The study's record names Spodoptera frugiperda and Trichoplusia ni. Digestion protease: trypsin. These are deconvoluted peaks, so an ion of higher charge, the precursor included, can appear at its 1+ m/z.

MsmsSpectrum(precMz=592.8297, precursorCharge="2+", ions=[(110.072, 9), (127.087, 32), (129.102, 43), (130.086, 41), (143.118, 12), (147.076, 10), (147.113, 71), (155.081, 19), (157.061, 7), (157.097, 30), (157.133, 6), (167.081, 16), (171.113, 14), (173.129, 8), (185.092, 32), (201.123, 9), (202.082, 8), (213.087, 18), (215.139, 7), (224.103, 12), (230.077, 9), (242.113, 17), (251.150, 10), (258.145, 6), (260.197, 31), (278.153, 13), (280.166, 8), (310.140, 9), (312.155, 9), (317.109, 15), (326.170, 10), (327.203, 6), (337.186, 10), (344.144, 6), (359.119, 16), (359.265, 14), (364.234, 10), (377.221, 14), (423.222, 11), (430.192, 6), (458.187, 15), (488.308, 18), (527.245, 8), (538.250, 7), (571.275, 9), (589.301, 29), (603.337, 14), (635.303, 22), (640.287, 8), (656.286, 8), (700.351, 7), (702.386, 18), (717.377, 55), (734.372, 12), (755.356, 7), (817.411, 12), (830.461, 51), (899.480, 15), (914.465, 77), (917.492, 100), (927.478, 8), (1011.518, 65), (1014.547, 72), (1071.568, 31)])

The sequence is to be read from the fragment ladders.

Precursor at m/z 592.8297 and 2+, hence neutral mass 1183.645 Da.

From the C-terminus, the y series, with water plus one proton (19.018) as its origin:
y1 147.113: +128.095 = K
y2 260.197: +113.084 = L/I
y3 359.265: +99.068 = V
y4 488.308: +129.043 = E
y5 603.337: +115.029 = D
y6 717.377: +114.040 = N
y7 830.461: +113.084 = L/I
y8 917.492: +87.031 = S
y9 1014.547: +97.055 = P
y10 1071.568: +57.021 = G
MH+ minus the last y ion: 113.08 = L/I

Sequence matched: LGPSLNDEVLK (theoretical mass 1183.645 Da). Caveat: nothing in these steps tells L from I.

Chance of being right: 99%
Assignments: 147.113 y1, 260.197 y2, 359.265 y3, 488.308 y4, 603.337 y5, 717.377 y6, 830.461 y7, 917.492 y8, 1014.547 y9, 1071.568 y10, 171.113 b2, 129.102 y1-H2O, 130.086 y1-NH3, 700.351 y6-NH3, 899.480 y8-H2O, 337.186 b4-H2O, 143.118 a2, 127.087 internal GP-CO, 155.081 internal GP, 157.097 internal PS-CO, 167.081 internal PS-H2O, 173.129 internal SL-CO, 185.092 internal PS, 201.123 internal SL, 202.082 internal ND-CO, 224.103 internal GPS-H2O, 230.077 internal ND, 242.113 internal GPS, 344.144 internal DEV, 359.119 internal NDE, 430.192 internal SLND, 458.187 internal NDEV, 527.245 internal PSLND, 656.286 internal PSLNDE